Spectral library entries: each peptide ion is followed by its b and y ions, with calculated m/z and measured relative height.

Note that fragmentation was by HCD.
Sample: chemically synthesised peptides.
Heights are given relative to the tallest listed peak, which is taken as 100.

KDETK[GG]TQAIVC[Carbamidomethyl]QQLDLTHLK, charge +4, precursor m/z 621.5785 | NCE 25
147.113, 19 (y1)
244.129, 7 (b2)
260.197, 10 (y2)
306.197, 5 (y5++)
358.682, 6 (b5++)
363.711, 6 (y6++)
373.172, 11 (b3)
397.256, 10 (y3)
409.206, 18 (b6++)
420.253, 13 (y7++)
463.566, 11 (b11+++)
473.235, 46 (b7++)
474.219, 12 (b4)
498.303, 18 (y4)
506.252, 8 (b12+++)
508.754, 46 (b8++)
565.296, 42 (b9++)
611.388, 24 (y5)
614.830, 33 (b10++)
628.327, 45 (y10++)
677.861, 73 (y11++)
694.846, 23 (b11++)
704.381, 7 (y17+++)
716.357, 17 (b5)
726.414, 93 (y6)
734.403, 60 (y12++)
758.875, 19 (b12++)
769.922, 100 (y13++)
779.734, 7 (b19+++)
785.737, 8 (y19+++)
817.405, 9 (b6)
822.904, 46 (b13++)
833.951, 29 (y14++)
839.499, 56 (y7)
884.475, 20 (y15++)
967.557, 16 (y8)
1016.501, 9 (b8)
1129.585, 7 (b9)

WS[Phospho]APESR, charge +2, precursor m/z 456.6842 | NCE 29
175.119, 11 (y1)
244.627, 27 (y4++)
262.151, 40 (y2)
280.145, 2 (y5++)
354.085, 8 (b2)
391.194, 6 (y3)
488.246, 100 (y4)
559.283, 44 (y5)
726.282, 16 (y6)

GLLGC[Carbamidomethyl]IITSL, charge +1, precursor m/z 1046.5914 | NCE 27
284.197, 7 (b3)
320.182, 5 (y3)
341.218, 5 (b4)
433.266, 4 (y4)
501.249, 37 (b5)
546.350, 5 (y5)
614.333, 100 (b6)
706.380, 3 (y6)
727.417, 71 (b7)
763.402, 8 (y7)
828.465, 44 (b8)
876.486, 11 (y8)
915.497, 27 (b9)

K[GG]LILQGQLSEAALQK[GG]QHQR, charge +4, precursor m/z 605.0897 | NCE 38
175.119, 42 (y1)
303.178, 40 (y2)
356.229, 35 (b2)
384.242, 12 (b6++)
440.236, 42 (y3)
469.313, 100 (b3)
469.749, 14 (y6++)
526.291, 35 (y7++)
561.810, 39 (y8++)
568.295, 57 (y4)
582.397, 64 (b4)
597.329, 46 (y9++)
661.850, 29 (y10++)
705.366, 73 (y11++)
710.456, 33 (b5)
761.908, 30 (y12++)
767.477, 18 (b6)
810.433, 81 (y5)
854.448, 12 (y14++)
895.536, 29 (b7)
938.492, 90 (y6)
1051.576, 57 (y7)
1122.613, 32 (y8)
1193.650, 28 (y9)
1409.724, 9 (y11)

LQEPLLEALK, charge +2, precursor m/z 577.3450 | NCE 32
147.113, 5 (y1)
242.150, 74 (b2)
260.197, 3 (y2)
331.234, 9 (y3)
371.193, 20 (b3)
392.252, 15 (y7++)
460.277, 11 (y4)
520.803, 2 (y9++)
573.361, 10 (y5)
686.445, 5 (y6)
783.497, 100 (y7)
912.540, 79 (y8)
1040.599, 4 (y9)

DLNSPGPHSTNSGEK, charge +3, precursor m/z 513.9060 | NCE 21
229.118, 18 (b2)
343.161, 3 (b3)
430.193, 3 (b4)
507.236, 3 (y10++)
555.762, 30 (y11++)
599.278, 23 (y12++)
656.300, 100 (y13++)

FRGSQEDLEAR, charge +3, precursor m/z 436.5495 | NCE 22
175.119, 7 (y1)
244.645, 16 (y4++)
246.156, 50 (y2)
288.648, 13 (b5++)
302.158, 6 (y5++)
304.177, 7 (b2)
353.169, 17 (b6++)
361.198, 2 (b3)
366.680, 2 (y6++)
375.199, 100 (y3)
410.683, 35 (b7++)
448.230, 15 (b4)
467.225, 4 (b8++)
488.283, 64 (y4)
531.746, 1 (b9++)
576.289, 43 (b5)
580.786, 1 (y10++)
603.310, 75 (y5)
705.331, 14 (b6)
732.352, 24 (y6)
820.358, 31 (b7)
933.442, 3 (b8)

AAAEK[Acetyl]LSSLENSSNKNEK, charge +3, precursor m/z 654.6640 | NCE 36
143.081, 100 (b2)
147.113, 18 (y1)
214.119, 38 (b3)
276.155, 8 (y2)
343.161, 9 (b4)
360.188, 6 (y6++)
390.198, 27 (y3)
403.704, 8 (y7++)
460.725, 11 (y8++)
513.267, 9 (b5)
518.293, 13 (y4)
525.247, 12 (y9++)
581.789, 24 (y10++)
622.312, 3 (b12++)
625.305, 27 (y11++)
626.351, 2 (b6)
632.336, 20 (y5)
668.821, 93 (y12++)
719.368, 30 (y6)
725.363, 60 (y13++)
806.400, 41 (y7)
810.415, 28 (y14++)
874.937, 12 (y15++)
910.455, 9 (y16++)
920.443, 66 (y8)
1049.486, 59 (y9)
1162.570, 22 (y10)
1249.602, 25 (y11)
1336.634, 50 (y12)
1449.718, 16 (y13)

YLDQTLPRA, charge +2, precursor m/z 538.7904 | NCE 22
246.156, 2 (y2)
277.155, 43 (b2)
343.209, 40 (y3)
392.182, 13 (b3)
400.717, 7 (y7++)
456.293, 19 (y4)
457.259, 4 (y8++)
494.267, 3 (b8++)
520.240, 9 (b4)
557.341, 30 (y5)
621.288, 8 (b5)
685.399, 18 (y6)
734.372, 10 (b6)
800.426, 100 (y7)
913.510, 8 (y8)

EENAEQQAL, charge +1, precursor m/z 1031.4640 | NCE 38
132.102, 40 (y1)
203.139, 32 (y2)
259.092, 100 (b2)
373.135, 88 (b3)
444.173, 76 (b4)
573.215, 28 (b5)
701.274, 12 (b6)

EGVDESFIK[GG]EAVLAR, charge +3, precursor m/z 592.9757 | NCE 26
175.119, 8 (y1)
187.071, 9 (b2)
229.658, 6 (y4++)
246.156, 18 (y2)
265.176, 2 (y5++)
286.140, 5 (b3)
359.240, 49 (y3)
401.167, 2 (b4)
450.767, 100 (y7++)
458.309, 81 (y4)
507.309, 33 (y8++)
529.346, 70 (y5)
530.209, 4 (b5)
580.843, 14 (y9++)
624.359, 31 (y10++)
658.388, 72 (y6)
688.880, 9 (y11++)
746.394, 42 (y12++)
764.310, 6 (b7)
795.928, 8 (y13++)
824.439, 8 (y14++)
877.394, 11 (b8)
900.526, 16 (y7)
1013.610, 5 (y8)